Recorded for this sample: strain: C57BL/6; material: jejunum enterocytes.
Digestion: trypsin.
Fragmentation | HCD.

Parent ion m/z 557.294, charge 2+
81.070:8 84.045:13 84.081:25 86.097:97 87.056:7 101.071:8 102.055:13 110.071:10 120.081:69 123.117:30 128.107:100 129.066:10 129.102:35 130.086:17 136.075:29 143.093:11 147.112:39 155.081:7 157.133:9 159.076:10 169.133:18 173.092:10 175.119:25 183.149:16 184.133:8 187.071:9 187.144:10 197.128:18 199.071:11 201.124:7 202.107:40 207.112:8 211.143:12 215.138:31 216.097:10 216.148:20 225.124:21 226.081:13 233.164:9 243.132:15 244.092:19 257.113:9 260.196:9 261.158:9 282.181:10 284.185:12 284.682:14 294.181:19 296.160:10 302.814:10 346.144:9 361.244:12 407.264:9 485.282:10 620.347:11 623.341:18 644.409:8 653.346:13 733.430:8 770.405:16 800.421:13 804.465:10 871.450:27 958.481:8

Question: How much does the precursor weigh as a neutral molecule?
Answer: Result 1112.573 Da; calc: (m/z − 1.00728) × 2.

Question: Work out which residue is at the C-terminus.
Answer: Lysine, K.

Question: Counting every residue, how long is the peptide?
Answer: It contains 9 residues.

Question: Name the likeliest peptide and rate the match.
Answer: (ac)-LSAFYETLK
Confidence in the match: highly likely, 85%

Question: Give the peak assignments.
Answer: 147.11 -> y1 | 260.20 -> y2 | 361.24 -> y3 | 653.35 -> y5 | 800.42 -> y6 | 871.45 -> y7 | 958.48 -> y8 | 243.13 -> b2 | 129.10 -> y1-H2O | 130.09 -> y1-NH3 | 225.12 -> b2-H2O | 296.16 -> b3-H2O | 128.11 -> a1 | 215.14 -> a2 | 159.08 -> internal-SA | 84.05 -> immonium E-H2O | 84.08 -> immonium K-NH3 | 86.10 -> immonium L/I | 102.06 -> immonium E | 120.08 -> immonium F | 136.08 -> immonium Y

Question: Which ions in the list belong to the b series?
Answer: b2.